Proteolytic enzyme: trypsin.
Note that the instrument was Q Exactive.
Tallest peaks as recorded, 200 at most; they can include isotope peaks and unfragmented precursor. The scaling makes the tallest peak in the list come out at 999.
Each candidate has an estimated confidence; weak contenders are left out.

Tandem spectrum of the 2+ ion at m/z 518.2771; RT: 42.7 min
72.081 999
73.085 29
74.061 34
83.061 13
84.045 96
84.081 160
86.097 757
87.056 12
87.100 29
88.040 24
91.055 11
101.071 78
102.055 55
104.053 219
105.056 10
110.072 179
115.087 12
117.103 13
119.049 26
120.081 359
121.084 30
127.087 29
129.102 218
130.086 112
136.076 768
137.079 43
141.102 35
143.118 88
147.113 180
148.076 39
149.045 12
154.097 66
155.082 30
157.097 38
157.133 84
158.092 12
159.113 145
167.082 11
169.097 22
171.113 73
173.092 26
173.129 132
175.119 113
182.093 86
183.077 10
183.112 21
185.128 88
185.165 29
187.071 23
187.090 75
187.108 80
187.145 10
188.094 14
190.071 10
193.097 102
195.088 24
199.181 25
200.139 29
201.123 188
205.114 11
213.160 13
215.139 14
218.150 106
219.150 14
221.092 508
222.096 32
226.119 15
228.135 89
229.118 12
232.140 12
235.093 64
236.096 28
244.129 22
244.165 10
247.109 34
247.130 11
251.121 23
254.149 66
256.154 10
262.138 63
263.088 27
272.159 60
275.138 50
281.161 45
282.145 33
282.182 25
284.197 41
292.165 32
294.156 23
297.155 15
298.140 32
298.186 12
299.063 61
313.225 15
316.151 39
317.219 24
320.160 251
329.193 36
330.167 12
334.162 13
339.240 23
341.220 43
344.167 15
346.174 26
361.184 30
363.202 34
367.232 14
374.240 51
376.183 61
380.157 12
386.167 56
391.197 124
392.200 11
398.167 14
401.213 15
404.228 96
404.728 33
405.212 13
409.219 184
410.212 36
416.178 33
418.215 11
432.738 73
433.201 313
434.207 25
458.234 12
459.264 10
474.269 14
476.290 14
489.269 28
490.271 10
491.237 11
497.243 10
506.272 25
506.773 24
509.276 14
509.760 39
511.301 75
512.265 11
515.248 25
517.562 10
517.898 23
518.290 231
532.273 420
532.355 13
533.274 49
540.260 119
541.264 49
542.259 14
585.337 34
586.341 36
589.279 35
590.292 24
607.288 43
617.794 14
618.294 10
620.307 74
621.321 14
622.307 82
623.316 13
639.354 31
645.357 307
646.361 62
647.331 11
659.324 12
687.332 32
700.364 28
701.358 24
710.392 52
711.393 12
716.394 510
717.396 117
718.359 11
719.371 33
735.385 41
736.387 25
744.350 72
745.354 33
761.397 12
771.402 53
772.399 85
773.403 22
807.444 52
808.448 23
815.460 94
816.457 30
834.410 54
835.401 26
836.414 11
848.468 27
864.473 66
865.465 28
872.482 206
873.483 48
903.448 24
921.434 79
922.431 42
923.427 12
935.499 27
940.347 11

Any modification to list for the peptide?
No modifications to list.

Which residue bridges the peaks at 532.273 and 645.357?
Observed difference: 113.084. Matching residue: leucine or isoleucine (L/I). Residue mass: 113.084.

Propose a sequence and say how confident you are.
YGVAIVGNDK (99%)

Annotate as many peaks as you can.
immonium V at 72.081, immonium V 13C at 73.085, immonium K-NH3 at 84.081, immonium L/I at 86.097, immonium N at 87.056, immonium L/I 13C at 87.100, immonium D at 88.040, y1-H2O at 129.102, y1-NH3 at 130.086, immonium Y at 136.076, immonium Y 13C at 137.079, int. VA-CO at 143.118, y1 at 147.113, int. GV at 157.097, int. AI-CO at 157.133, int. VA at 171.113, int. AI at 185.128, int. IV-CO at 185.165, a2 at 193.097, int. IV at 213.160, b2 at 221.092, b2 13C at 222.096, int. GVA at 228.135, y2-H2O at 244.129, y2 at 262.138, int. VAI at 284.197, a3 at 292.165, b3 at 320.160, int. GVAI at 341.220, a4 at 363.202, y3 at 376.183, int. VGND at 386.167, b4 at 391.197, b4 13C at 392.200, y4-NH3 at 416.178, y4 at 433.201, y4 13C at 434.207, precursor-H2O++ at 509.276, precursor-NH3++ at 509.760, y5-NH3 at 515.248, y5 at 532.273, y5 13C at 533.274, b6-H2O at 585.337, y6 at 645.357, y6 13C at 646.361, y7 at 716.394, y7 13C at 717.396, y8 at 815.460, y8 13C at 816.457, y9 at 872.482, y9 13C at 873.483
Likely interfering peptide: ISDVMGDVAK [z=2] - b2 at 201.123, y2 at 218.150, b3 at 316.151, y3 at 317.219, y5 at 489.269, y6 at 620.307, y7 at 719.371, y9 at 921.434